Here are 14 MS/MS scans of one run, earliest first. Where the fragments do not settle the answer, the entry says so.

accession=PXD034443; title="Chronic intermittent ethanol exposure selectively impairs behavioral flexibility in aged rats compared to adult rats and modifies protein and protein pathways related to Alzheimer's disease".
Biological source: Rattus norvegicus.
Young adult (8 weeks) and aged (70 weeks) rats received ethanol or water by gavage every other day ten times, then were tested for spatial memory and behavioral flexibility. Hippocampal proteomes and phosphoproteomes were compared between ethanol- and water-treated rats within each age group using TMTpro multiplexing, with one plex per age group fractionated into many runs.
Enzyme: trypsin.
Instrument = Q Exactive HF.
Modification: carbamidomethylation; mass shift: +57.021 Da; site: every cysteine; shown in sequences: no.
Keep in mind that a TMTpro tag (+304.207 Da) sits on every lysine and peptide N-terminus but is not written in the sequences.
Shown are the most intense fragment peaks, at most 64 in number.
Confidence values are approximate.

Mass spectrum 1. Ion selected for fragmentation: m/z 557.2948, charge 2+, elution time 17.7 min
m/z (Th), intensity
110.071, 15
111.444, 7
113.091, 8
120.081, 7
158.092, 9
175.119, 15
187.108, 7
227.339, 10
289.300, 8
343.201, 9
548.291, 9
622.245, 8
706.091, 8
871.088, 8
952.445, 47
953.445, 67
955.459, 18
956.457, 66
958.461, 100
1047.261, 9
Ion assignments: no assignments
What it could be: unknown

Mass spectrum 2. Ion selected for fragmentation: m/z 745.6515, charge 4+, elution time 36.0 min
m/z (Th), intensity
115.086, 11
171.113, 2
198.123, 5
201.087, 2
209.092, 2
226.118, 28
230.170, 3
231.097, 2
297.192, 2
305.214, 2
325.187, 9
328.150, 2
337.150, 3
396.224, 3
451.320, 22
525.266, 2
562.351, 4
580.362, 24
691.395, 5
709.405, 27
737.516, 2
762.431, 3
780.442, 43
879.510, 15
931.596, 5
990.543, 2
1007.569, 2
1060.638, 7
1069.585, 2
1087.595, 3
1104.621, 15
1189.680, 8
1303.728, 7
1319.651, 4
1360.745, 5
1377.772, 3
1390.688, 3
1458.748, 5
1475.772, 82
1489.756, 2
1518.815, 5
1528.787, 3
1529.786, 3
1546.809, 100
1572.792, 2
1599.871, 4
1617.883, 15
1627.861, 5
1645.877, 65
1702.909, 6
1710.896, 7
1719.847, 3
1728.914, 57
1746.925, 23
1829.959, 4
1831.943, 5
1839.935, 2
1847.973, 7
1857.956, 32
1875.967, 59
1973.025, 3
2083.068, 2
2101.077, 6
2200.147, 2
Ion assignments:
171.113,internal-AV
198.123,internal-PQ-CO
201.087,internal-AE
226.118,internal-PQ
231.097,internal-TE
305.214,tag ion
325.187,internal-PQV
328.150,internal-TEP
396.224,internal-PQVA
451.320,y1+
525.266,internal-PQVAE
562.351,y2-H2O+
580.362,y2+
691.395,y3-H2O+
709.405,y3+
737.516,b1+
762.431,y4-H2O+
780.442,y4+
879.510,y5+
931.596,b3+
990.543,y6-NH3+
1007.569,y6+
1060.638,b4+
1087.595,y7-NH3+
1104.621,y7+
1189.680,b5+
1303.728,b6+
1360.745,b7+
1458.748,b8-NH3+
1475.772,b8+
1518.815,a9+
1528.787,b9-H2O+
1529.786,b9-NH3+
1546.809,b9+
1617.883,a10+
1627.861,b10-H2O+
1645.877,b10+
1728.914,b11-H2O+
1746.925,b11+
1847.973,a12+
1857.956,b12-H2O+
1875.967,b12+
1973.025,b13+
2083.068,b14-H2O+
2101.077,b14+
2200.147,b15+
What it could be:
1. KGHEENGDAVTEPQVAEEK, almost certain, 99%
Chemical formula: C109[13C]21H210N28[15N]6O44
Calculated mass: 2978.5767 Da
Bond coverage: 17 of 18
Source protein: ATP binding cassette subfamily F member 2 (Abcf2, A0A096MIV5)

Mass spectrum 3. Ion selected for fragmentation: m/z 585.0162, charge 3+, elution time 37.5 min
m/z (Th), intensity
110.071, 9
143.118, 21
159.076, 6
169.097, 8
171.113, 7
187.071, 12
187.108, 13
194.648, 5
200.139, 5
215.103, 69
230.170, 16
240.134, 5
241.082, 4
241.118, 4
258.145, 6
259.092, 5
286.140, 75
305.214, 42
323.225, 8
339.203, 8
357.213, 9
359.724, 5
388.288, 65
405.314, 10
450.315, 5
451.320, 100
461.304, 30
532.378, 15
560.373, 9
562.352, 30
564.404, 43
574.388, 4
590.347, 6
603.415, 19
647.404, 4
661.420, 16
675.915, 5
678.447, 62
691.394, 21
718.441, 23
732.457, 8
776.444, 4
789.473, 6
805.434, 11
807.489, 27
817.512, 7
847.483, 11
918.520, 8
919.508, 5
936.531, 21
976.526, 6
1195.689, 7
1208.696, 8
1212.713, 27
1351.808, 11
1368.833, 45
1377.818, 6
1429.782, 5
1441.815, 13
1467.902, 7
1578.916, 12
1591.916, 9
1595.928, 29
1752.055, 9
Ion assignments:
305.214,tag ion
451.320,y1+
661.420,y3-NH3+
678.447,y3+
718.441,b4+
789.473,y4-H2O+
807.489,y4+
817.512,b5+
918.520,y5-H2O+
919.508,y5-NH3+
936.531,y5+
What it could be:
1. LTAQVEELNK, more likely than not, 75%
2. LTAQVEENLK, less likely, 10%

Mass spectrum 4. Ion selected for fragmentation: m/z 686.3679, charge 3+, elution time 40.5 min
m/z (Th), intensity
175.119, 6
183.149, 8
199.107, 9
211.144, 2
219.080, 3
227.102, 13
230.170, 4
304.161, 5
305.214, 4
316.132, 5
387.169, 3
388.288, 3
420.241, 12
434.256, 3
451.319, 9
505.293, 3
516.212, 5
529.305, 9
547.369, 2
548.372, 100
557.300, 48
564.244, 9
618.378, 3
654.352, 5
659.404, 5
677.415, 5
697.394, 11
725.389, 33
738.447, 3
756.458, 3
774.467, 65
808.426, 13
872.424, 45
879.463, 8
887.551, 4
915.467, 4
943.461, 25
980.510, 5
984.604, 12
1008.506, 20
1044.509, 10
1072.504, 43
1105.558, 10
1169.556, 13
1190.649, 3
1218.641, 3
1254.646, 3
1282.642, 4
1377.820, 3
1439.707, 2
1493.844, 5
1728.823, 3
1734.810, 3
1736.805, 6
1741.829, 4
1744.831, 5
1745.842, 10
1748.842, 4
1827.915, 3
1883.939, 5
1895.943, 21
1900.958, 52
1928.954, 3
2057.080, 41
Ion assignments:
183.149,internal-PL-CO
199.107,internal-EP-CO
211.144,internal-PL
219.080,internal-AM(+15.99)
227.102,internal-EP
305.214,tag ion
316.132,internal-PAM(+15.99)
387.169,internal-PAM(+15.99)A
420.241,b1+
451.319,y1+
516.212,internal-PAM(+15.99)AE
529.305,a2+
548.372,y2+
557.300,b2+
654.352,b3+
659.404,y3-H2O+
677.415,y3+
697.394,a4+
725.389,b4+
756.458,y4-H2O+
774.467,y4+
808.426,b5-CH4SO+
872.424,b5+
879.463,b6-CH4SO+
887.551,y5+
915.467,a6+
943.461,b6+
984.604,y6+
1008.506,b7-CH4SO+
1044.509,a7+
1072.504,b7+
1105.558,b8-CH4SO+
1169.556,b8+
1218.641,b9-CH4SO+
1254.646,a9+
1282.642,b9+
What it could be:
1. DHPAM(+15.99)AEPLPEPK with an M+1 precursor, highly likely, 90%
Chemical formula: C79[13C]14H148N18[15N]4O27S
Calculated mass: 2055.0956 Da
Bond coverage: 12 of 12

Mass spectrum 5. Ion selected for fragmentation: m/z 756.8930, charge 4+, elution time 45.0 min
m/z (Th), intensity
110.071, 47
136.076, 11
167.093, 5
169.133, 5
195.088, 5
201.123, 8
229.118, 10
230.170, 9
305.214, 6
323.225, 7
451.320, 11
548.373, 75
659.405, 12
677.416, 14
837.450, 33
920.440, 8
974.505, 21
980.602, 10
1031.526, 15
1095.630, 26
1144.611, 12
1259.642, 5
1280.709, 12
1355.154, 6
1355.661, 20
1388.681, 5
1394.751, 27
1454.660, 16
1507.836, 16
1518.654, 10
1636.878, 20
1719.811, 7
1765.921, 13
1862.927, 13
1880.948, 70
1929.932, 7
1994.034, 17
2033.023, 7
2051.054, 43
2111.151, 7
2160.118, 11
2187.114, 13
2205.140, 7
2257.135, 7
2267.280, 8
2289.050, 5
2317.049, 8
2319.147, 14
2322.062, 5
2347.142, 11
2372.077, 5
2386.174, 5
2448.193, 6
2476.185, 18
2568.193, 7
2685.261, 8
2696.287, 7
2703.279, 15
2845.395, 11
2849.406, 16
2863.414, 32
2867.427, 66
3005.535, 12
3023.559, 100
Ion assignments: no assignments
What it could be: no confident match

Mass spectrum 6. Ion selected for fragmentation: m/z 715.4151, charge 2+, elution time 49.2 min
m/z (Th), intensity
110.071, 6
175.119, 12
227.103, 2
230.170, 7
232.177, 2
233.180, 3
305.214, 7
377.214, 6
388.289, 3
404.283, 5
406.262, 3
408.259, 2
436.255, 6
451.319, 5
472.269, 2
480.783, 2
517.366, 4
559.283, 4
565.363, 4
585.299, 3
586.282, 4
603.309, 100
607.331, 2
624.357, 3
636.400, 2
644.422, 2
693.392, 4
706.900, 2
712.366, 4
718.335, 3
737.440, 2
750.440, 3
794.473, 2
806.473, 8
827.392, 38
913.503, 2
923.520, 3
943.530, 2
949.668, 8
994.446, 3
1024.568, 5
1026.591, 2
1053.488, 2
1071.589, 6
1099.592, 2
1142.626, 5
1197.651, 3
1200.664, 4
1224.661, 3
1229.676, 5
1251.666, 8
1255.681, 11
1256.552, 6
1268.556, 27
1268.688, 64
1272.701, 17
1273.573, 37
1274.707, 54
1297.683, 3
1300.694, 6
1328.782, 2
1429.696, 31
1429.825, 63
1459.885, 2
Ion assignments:
110.071,H immonium
175.119,y1+
305.214,tag ion
406.262,b1+
472.269,b5++
607.331,y5-NH3+
624.357,y5+
693.392,b3+
706.900,p-NH3++
737.440,y6+
806.473,b4+
923.520,y7+
943.530,b5+
1024.568,y8+
1071.589,b6+
1142.626,b7+
1429.825,p+
What it could be:
1. TTWLHQALR, highly likely, 90%
Chemical formula: C59[13C]7H105N17[15N]2O16
Calculated mass: 1428.8162 Da
Bond coverage: 8 of 8
Source protein: C-terminal-binding protein 1 (Ctbp1, Q9Z2F5)
Further peaks fit a co-eluting peptide: MFEDPETTR (2+, m/z 715.35): y3+ 377.214, y5+ 603.309, b3+ 712.366, y6+ 718.335, b4+ 827.392, y8+ 994.446, b6+ 1053.488

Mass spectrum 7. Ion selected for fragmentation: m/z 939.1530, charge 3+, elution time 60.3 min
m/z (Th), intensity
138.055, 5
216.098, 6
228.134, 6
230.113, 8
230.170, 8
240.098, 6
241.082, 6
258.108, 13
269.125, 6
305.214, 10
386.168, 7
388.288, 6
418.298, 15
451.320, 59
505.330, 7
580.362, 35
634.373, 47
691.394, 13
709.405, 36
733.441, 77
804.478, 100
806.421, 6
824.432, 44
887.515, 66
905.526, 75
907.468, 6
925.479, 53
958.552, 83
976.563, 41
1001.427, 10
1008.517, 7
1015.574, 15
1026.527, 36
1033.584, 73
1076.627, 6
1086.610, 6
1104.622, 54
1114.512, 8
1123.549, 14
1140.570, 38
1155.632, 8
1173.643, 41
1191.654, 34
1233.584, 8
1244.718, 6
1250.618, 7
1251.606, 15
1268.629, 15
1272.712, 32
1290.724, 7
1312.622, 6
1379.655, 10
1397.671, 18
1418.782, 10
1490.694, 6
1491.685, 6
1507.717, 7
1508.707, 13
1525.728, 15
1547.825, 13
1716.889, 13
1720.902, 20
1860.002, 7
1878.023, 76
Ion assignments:
216.098,internal-NT
228.134,internal-VQ
230.113,internal-TAG
240.098,internal-QE-H2O
258.108,internal-QE
305.214,tag ion
386.168,internal-QEQ
418.298,b1+
451.320,y1+
505.330,b2+
580.362,y2+
634.373,b3+
691.394,y3-H2O+
709.405,y3+
733.441,b4+
804.478,b5+
806.421,y4-H2O+
824.432,y4+
887.515,b6-H2O+
905.526,b6+
907.468,y5-H2O+
925.479,y5+
958.552,b7-H2O+
976.563,b7+
1008.517,y6-H2O+
1015.574,b8-H2O+
1026.527,y6+
1033.584,b8+
1076.627,a9+
1086.610,b9-H2O+
1104.622,b9+
1123.549,y7-NH3+
1140.570,y7+
1173.643,b10-H2O+
1191.654,b10+
1250.618,y8-H2O+
1251.606,y8-NH3+
1268.629,y8+
1272.712,b11-H2O+
1290.724,b11+
1379.655,y9-H2O+
1397.671,y9+
1418.782,b12+
1507.717,y10-H2O+
1508.707,y10-NH3+
1525.728,y10+
1547.825,b13+
What it could be:
1. LSEVATAGASVQEQNTTDEEK, almost certain, 99%
Chemical formula: C105[13C]14H197N27[15N]4O46
Calculated mass: 2814.4380 Da
Bond coverage: 20 of 20
Source protein: C-type lectin domain containing 16A (Clec16a, A0A8I5ZW56)

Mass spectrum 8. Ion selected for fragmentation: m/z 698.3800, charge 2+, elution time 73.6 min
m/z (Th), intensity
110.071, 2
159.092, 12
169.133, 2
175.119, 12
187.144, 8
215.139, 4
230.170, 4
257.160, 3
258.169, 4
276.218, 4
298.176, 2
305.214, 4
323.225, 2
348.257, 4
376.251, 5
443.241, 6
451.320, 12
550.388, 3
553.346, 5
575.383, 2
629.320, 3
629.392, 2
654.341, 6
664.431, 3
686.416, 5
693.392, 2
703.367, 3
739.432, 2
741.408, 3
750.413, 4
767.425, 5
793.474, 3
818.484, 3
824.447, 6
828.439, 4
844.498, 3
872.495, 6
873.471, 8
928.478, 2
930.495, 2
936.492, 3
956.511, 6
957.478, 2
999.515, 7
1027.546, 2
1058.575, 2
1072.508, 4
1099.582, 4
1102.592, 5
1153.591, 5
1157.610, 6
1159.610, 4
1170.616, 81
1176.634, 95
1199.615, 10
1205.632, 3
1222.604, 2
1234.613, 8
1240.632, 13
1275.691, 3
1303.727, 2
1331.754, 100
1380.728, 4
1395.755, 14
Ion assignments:
159.092,W immonium
175.119,y1+
257.160,y2-NH3+
305.214,tag ion
348.257,a1+
376.251,b1+
443.241,y3-NH3+
629.320,y4-NH3+
629.392,b4-CH4SO+
686.416,b5-CH4SO+
693.392,b4+
703.367,y5+
750.413,b5+
872.495,b6-CH4SO+
873.471,y7+
936.492,b6+
956.511,y8-CH4SO+
1058.575,b7-CH4SO+
1395.755,p+
What it could be:
1. AM(+15.99)GIGWWVR, highly likely, 90%
Chemical formula: C59[13C]7H99N15[15N]2O14S
Calculated mass: 1394.7454 Da
Bond coverage: 6 of 8
Source protein: Dmx-like 2 (Dmxl2, F1M3W5)

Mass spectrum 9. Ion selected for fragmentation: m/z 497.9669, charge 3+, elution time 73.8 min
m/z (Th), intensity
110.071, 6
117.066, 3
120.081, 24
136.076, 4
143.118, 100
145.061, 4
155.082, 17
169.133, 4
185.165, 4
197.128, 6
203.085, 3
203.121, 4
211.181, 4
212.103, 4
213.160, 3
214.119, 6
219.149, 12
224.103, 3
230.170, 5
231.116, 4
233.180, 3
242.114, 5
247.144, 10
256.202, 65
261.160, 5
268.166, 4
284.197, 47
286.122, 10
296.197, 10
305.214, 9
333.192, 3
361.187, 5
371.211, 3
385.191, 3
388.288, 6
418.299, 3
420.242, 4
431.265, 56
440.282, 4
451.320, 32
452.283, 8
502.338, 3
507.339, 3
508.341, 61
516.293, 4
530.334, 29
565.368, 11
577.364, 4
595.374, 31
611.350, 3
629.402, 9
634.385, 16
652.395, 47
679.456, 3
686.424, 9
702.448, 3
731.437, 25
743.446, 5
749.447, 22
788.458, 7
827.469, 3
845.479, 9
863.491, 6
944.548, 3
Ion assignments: no assignments
What it could be: unassigned

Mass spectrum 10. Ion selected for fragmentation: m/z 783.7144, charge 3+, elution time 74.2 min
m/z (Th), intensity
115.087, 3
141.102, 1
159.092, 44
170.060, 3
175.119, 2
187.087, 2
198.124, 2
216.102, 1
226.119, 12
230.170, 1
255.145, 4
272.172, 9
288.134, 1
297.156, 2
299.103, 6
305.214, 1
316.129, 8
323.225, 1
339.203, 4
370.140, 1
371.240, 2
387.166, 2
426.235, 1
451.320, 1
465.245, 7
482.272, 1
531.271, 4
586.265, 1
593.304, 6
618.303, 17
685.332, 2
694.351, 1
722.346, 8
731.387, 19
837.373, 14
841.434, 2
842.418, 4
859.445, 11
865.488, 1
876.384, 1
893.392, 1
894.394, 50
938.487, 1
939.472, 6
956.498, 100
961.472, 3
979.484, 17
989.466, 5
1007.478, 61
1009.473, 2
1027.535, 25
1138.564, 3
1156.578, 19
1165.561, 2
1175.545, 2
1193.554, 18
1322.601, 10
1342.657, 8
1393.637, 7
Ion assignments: no assignments
What it could be: none found

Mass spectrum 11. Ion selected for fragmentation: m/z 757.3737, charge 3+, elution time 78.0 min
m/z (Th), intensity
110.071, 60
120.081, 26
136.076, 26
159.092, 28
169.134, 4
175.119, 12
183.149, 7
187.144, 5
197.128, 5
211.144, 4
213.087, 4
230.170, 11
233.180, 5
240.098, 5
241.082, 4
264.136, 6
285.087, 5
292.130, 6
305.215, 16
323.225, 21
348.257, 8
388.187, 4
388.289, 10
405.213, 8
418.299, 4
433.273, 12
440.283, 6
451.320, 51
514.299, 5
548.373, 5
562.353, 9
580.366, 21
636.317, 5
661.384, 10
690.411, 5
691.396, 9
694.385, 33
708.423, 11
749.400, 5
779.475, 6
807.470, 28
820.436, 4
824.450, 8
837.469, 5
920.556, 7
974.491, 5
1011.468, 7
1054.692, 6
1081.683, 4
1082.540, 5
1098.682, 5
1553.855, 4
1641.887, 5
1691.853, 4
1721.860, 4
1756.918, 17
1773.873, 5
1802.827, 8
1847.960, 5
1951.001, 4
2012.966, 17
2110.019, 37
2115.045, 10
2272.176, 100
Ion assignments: no assignments
What it could be: not identified

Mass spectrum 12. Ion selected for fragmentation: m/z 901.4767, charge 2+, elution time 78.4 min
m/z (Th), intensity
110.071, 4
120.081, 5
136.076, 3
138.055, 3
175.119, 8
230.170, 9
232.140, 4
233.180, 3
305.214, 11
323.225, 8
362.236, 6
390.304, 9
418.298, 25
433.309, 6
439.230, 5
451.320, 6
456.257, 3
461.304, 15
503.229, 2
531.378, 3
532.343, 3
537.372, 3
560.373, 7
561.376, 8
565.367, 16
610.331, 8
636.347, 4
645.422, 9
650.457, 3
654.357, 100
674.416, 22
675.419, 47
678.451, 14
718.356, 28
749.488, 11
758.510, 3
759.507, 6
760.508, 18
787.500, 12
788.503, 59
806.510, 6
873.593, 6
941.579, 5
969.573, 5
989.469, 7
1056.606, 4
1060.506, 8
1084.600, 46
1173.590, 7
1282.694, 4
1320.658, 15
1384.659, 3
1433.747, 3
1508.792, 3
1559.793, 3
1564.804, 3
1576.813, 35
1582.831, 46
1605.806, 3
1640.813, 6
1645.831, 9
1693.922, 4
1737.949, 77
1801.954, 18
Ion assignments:
120.081,F immonium
136.076,Y immonium
175.119,y1+
305.214,tag ion
390.304,a1+
418.298,b1+
456.257,y4-CH4SO+
503.229,y4-NH3+
537.372,a2+
565.367,b2+
650.457,a3+
654.357,y6-CH4SO+
678.451,b3+
718.356,y6+
749.488,b4+
788.503,b5-H2O+
806.510,b5+
941.579,a6+
969.573,b6+
989.469,y9-CH4SO+
1056.606,a7+
1060.506,y10-CH4SO+
1084.600,b7+
1173.590,y11-CH4SO+
1282.694,b9+
1320.658,y12-CH4SO+
1384.659,y12+
1801.954,p+
What it could be:
1. LFLAGYDPTPTM(+15.99)R, almost certain, 99%
Chemical formula: C76[13C]7H129N17[15N]2O23S
Calculated mass: 1800.9405 Da
Bond coverage: 9 of 12

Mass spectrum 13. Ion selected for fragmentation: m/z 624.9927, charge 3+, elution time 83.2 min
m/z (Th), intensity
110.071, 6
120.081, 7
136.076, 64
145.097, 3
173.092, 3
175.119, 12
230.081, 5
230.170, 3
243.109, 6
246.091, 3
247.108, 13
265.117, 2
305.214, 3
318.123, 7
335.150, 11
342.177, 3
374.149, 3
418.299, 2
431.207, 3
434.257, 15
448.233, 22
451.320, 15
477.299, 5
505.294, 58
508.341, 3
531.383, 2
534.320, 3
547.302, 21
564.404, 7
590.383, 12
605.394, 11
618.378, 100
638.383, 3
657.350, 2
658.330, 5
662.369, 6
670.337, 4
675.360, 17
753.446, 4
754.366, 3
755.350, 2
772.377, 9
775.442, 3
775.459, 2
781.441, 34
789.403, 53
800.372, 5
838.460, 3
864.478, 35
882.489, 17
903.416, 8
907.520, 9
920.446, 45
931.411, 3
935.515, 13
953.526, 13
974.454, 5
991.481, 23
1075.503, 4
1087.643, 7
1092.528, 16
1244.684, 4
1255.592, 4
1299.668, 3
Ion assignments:
136.076,Y immonium
145.097,internal-TA-CO
173.092,internal-TA
175.119,y1+
243.109,internal-NQ
246.091,internal-MN
247.108,internal-YT-H2O
265.117,internal-YT
305.214,tag ion
318.123,y2-NH3+
335.150,y2+
342.177,internal-NQV
374.149,internal-MNQ
431.207,y3-NH3+
434.257,b1+
448.233,y3+
477.299,a2+
505.294,b2+
547.302,y4+
590.383,a3+
618.378,b3+
658.330,y5-NH3+
675.360,y5+
753.446,a4+
772.377,y6-NH3+
781.441,b4+
789.403,y6+
864.478,b5-H2O+
882.489,b5+
903.416,y7-NH3+
920.446,y7+
935.515,b6-H2O+
953.526,b6+
974.454,y8-NH3+
991.481,y8+
1075.503,y9-NH3+
1092.528,y9+
1255.592,y10+
What it could be:
1. EAIYTAMNQVLCR, almost certain, 99%
Chemical formula: C74[13C]7H134N20[15N]2O24S2
Calculated mass: 1871.9558 Da
Bond coverage: 12 of 12

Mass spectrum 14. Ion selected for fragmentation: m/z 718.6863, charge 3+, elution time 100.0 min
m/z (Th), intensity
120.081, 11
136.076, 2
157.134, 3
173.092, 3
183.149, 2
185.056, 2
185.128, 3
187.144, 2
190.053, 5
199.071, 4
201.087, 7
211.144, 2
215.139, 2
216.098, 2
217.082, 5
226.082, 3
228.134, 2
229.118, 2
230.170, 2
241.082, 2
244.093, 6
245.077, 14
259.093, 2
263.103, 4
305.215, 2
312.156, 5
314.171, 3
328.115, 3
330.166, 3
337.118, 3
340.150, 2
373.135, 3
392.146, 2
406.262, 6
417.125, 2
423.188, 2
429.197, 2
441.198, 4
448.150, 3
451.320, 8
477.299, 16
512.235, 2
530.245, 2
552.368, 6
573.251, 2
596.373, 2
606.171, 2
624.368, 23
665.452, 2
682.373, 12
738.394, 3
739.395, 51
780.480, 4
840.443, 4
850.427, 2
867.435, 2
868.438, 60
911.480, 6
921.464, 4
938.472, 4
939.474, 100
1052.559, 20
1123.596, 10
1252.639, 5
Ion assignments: no assignments
What it could be: no peptide assigned